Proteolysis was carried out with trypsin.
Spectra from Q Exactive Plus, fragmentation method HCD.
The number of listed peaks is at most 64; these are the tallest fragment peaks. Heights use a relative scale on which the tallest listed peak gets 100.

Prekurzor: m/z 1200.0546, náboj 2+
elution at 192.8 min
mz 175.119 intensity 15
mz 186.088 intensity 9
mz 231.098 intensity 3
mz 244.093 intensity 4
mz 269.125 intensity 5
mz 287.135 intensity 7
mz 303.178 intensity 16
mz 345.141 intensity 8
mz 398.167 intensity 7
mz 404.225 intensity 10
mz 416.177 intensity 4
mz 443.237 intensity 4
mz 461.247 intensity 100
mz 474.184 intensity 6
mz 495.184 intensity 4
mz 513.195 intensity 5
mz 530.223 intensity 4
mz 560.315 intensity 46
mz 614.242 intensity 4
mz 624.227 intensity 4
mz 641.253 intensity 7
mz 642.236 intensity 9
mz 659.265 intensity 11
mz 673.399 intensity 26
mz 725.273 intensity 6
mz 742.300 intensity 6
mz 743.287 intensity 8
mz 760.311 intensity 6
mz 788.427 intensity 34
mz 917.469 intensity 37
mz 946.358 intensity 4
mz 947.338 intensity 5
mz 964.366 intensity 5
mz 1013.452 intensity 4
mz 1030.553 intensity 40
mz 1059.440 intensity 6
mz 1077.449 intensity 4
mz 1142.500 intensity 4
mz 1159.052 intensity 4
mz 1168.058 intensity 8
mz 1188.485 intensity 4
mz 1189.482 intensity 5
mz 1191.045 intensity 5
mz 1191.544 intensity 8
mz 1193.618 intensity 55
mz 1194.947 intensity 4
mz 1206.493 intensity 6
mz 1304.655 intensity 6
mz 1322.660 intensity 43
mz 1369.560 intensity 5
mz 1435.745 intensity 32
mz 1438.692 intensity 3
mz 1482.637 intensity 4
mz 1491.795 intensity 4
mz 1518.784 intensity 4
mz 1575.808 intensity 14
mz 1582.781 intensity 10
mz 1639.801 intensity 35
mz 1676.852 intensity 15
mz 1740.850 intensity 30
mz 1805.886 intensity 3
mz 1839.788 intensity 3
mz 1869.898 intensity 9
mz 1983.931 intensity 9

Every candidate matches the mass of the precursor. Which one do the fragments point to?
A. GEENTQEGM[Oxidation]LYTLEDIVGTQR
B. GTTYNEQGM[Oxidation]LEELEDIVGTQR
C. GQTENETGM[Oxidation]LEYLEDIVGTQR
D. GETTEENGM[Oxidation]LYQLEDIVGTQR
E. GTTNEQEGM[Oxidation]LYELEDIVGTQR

Selected: C, GQTENETGM[Oxidation]LEYLEDIVGTQR.

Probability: 0.99
Identified fragments: 175.119 = y1 | 186.088 = b2 | 231.098 = int. TE | 244.093 = int. EN | 269.125 = b3-18 | 287.135 = b3 | 303.178 = y2 | 345.141 = int. TEN | 398.167 = b4-18 | 404.225 = y3 | 416.177 = b4 | 443.237 = y4-18 | 461.247 = y4 | 474.184 = int. TENE | 513.195 = b5-17 | 530.223 = b5 | 560.315 = y5 | 641.253 = b6-18 | 642.236 = b6-17 | 659.265 = b6 | 673.399 = y6 | 742.300 = b7-18 | 743.287 = b7-17 | 760.311 = b7 | 788.427 = y7 | 917.469 = y8 | 946.358 = b9-18 | 947.338 = b9-17 | 964.366 = b9 | 1013.452 = b10-64 | 1030.553 = y9 | 1059.440 = b10-18 | 1077.449 = b10 | 1142.500 = b11-64 | 1168.058 = p-64^2 | 1188.485 = b11-18 | 1189.482 = b11-18 13C | 1191.045 = p-18^2 | 1191.544 = p-17^2 | 1193.618 = y10 | 1206.493 = b11 | 1304.655 = y11-18 | 1322.660 = y11 | 1369.560 = b12 | 1435.745 = y12 | 1482.637 = b13 | 1518.784 = y13-64 | 1575.808 = y14-64 | 1582.781 = y13 | 1639.801 = y14 | 1676.852 = y15-64 | 1740.850 = y15 | 1805.886 = y16-64 | 1839.788 = b16 | 1869.898 = y16 | 1983.931 = y17